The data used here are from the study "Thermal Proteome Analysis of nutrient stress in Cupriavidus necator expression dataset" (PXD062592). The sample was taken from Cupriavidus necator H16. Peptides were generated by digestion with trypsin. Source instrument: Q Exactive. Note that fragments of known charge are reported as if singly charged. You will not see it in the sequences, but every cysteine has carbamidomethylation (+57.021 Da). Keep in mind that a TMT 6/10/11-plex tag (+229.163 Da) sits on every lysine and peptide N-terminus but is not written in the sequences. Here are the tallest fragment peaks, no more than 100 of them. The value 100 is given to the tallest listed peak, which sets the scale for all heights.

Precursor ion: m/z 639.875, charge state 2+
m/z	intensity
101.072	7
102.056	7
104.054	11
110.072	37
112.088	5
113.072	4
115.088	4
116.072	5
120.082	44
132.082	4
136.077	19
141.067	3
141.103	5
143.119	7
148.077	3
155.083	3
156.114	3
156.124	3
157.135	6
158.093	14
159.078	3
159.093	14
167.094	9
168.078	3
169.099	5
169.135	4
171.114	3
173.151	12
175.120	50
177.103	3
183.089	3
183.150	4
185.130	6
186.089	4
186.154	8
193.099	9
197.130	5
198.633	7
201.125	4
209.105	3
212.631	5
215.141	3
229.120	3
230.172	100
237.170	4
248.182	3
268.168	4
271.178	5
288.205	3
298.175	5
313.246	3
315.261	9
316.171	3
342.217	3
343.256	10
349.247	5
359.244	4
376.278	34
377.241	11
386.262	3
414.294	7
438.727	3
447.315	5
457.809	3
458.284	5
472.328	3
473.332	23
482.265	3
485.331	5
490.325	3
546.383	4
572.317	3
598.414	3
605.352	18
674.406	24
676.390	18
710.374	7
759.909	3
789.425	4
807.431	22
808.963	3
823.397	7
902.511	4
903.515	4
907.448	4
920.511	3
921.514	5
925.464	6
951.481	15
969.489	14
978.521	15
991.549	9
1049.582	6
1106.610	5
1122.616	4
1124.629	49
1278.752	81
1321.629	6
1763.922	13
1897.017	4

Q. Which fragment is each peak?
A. Imm-M 104.05, Imm-R-NH3 112.09, Imm-F 120.08, y1-NH3 158.09, y1 175.12, cleaved tag 230.17, y2-NH3 271.18, y2 288.21, AMI internal 316.17, y3-NH3 342.22, a1 349.25, y3 359.24, b1 377.24, y4 472.33, b2 490.33, b3 605.35, y6 674.41, b4 676.39, y7 789.43, b5 807.43, y8 902.51, y8 iso1 903.52, b6 920.51, b7 991.55, precursor 1278.75

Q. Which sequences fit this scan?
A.
1. FIDAMIAIR | confident, 99%

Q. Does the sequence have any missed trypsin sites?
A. It has none.

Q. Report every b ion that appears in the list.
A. b1, b2, b3, b4, b5, b6 and b7.